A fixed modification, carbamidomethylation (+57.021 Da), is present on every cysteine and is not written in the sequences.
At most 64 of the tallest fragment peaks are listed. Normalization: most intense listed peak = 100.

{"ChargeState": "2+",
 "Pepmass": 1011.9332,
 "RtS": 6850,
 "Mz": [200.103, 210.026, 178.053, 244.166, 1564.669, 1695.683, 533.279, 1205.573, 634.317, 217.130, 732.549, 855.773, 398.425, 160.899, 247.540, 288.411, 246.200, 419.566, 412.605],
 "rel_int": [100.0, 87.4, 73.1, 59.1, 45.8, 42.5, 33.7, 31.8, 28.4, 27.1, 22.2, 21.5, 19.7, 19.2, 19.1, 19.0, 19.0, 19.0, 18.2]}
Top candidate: GAAQMDDEEDDVLTSMAPK 0.90
Elemental formula: C81H131N21O35S2
Precursor error: -1.9 ppm
Taxon: Leishmania tarentolae
Observed mass: 2021.852 Da
Order taken from the database: G1-A3, Q4-M5, D6-E8, E9-T14, S15-A17, P18-K19
Labelled peaks:
200.103 b3
244.166 y2
533.279 y5
1205.573 y11
1564.669 y14

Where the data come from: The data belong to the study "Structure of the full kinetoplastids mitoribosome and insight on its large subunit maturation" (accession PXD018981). The study covers Leishmania tarentolae and Trypanosoma cruzi cruzi. Peptides were generated by digestion with trypsin. Mass spectrometer Q Exactive, fragmentation HCD.